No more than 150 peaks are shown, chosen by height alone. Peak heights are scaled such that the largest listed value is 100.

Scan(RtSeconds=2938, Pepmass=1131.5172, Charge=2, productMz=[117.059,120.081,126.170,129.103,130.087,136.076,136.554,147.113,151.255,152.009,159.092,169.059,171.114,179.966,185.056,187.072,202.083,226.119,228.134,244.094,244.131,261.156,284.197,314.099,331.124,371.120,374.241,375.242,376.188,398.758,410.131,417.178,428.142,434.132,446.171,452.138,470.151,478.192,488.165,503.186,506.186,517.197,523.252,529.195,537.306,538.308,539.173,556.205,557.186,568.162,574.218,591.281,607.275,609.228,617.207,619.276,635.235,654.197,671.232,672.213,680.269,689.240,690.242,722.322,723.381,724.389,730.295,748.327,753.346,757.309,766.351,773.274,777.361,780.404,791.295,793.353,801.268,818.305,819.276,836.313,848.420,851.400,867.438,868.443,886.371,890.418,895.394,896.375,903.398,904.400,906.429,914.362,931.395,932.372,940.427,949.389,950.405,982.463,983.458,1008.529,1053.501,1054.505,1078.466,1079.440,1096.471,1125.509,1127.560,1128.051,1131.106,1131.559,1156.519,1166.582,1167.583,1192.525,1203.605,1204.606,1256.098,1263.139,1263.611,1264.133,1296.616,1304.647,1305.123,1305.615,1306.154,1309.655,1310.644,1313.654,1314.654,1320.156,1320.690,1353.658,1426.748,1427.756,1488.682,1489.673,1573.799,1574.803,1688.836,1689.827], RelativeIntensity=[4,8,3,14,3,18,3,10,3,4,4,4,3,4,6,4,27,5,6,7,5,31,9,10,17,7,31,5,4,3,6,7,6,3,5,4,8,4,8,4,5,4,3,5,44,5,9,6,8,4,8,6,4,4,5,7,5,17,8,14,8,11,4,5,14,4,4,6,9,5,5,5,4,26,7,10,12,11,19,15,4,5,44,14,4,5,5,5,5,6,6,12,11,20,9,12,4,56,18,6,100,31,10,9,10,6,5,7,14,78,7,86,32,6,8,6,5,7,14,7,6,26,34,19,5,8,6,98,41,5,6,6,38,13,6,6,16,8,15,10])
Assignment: SNEGGEDFLFLADSGWYLNK (90%)
PTMs: none
Formula: C103H144N24O34
Backbone bonds with an ion: 16 of 19
Taxon: Cellulophaga lytica
Peak assignments: y1 at 147.113, y2 at 261.156, y3 at 374.241, y4 at 537.306, y5 at 723.381, y6 at 780.404, y7 at 867.438, y8 at 982.463, y9 at 1053.501, y10 at 1166.582, y11 at 1313.654, y12 at 1426.748, y13 at 1573.799, y14 at 1688.836, b2 at 202.083, b3 at 331.124, b6 at 574.218, b7 at 689.240, b8 at 836.313, b9 at 949.389, b10 at 1096.471, y1-H2O at 129.103, y1-NH3 at 130.087, y2-NH3 at 244.131, y11-NH3 at 1296.616, b2-NH3 at 185.056, b3-NH3 at 314.099, b4-NH3 at 371.120, b5-NH3 at 428.142, b6-H2O at 556.205, b6-NH3 at 557.186, b7-H2O at 671.232, b7-NH3 at 672.213, b8-H2O at 818.305, b8-NH3 at 819.276, b9-H2O at 931.395, b9-NH3 at 932.372, b10-H2O at 1078.466, b10-NH3 at 1079.440, b11-NH3 at 1192.525, internal EG-H2O at 169.059, internal EG at 187.072, internal LN at 228.134, internal NE at 244.094, internal DFL at 376.188, internal DSGW at 446.171, internal DFLF at 523.252, immonium F at 120.081, immonium Y at 136.076, immonium W at 159.092, y3 iso1 at 375.242, y4 iso1 at 538.308, b7 iso1 at 690.242, y5 iso1 at 724.389, y7 iso1 at 868.443, y8 iso1 at 983.458, y9 iso1 at 1054.505, y10 iso1 at 1167.583, y11 iso1 at 1314.654, y12 iso1 at 1427.756, y13 iso1 at 1574.803, y14 iso1 at 1689.827

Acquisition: The study's record names Cellulophaga lytica and Pseudosulfitobacter pseudonitzschiae. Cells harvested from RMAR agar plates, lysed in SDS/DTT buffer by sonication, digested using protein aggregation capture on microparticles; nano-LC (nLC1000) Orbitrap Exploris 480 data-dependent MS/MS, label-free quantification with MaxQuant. Recorded for this sample: material: cells from agar colonies; medium: RMAR agar (1.2% agar). The peptides come from proteins digested with trypsin. MS2 spectra: HCD, acquired on Orbitrap Exploris 480.